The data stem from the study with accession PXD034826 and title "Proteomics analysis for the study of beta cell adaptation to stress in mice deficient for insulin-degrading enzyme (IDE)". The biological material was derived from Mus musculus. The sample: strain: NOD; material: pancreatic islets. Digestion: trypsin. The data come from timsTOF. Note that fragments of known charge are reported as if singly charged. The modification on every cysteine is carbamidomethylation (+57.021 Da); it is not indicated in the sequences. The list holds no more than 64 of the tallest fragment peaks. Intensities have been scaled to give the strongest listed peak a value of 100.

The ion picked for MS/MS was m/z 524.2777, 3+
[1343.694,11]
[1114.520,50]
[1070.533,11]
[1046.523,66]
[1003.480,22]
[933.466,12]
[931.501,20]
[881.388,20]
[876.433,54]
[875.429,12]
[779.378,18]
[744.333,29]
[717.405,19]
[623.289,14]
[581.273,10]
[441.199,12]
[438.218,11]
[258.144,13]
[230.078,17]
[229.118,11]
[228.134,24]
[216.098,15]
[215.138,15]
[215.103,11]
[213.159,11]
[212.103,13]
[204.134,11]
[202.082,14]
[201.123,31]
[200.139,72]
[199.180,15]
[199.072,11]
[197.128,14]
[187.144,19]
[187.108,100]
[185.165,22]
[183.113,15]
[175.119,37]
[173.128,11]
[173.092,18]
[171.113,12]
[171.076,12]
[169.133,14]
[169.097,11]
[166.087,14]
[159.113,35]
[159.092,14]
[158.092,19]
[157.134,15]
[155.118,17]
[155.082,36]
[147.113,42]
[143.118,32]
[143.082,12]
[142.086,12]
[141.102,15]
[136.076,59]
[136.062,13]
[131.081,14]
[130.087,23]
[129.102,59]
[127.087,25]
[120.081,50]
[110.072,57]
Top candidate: NILVQGAEEANKER
Reliability: 0.35
Observed mass: 1569.811 Da
Peaks accounted for: 158.092 -> y1-NH3, 175.119 -> y1, 200.139 -> a2, 228.134 -> b2, 438.218 -> y7^2+, 875.429 -> y7, 1003.480 -> y9, 1114.520 -> y10-NH3, 1343.694 -> y12